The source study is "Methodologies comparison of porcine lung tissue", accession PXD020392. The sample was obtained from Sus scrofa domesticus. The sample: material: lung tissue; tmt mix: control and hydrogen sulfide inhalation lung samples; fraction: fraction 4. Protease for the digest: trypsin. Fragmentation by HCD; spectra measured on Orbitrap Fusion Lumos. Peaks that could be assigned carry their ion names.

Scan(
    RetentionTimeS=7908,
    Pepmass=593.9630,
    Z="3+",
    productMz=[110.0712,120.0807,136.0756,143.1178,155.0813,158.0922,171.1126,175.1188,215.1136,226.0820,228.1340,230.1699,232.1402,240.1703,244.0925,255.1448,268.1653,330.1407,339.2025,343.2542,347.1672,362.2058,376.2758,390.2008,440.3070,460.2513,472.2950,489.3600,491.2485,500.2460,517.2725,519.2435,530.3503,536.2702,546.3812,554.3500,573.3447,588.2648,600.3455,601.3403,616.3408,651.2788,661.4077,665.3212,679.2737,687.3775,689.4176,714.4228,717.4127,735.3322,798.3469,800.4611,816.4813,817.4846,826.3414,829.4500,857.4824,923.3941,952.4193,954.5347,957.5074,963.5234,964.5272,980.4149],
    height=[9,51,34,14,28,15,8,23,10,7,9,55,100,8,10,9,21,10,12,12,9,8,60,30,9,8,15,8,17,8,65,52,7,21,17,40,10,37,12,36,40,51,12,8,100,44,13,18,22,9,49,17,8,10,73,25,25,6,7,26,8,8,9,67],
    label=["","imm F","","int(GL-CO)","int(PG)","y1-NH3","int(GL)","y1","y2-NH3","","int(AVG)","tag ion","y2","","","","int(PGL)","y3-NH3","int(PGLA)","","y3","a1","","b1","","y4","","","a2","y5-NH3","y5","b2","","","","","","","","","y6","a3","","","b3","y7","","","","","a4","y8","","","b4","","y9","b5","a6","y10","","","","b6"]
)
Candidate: (tmt)-C(cam)EC(cam)FPGLAVGLDGR [confident]
Calculated monoisotopic mass: 1778.8647 Da
Cleavages seen: 13 of 13
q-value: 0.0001
Neutral mass: 1778.867 Da
Stretches of unproven order: none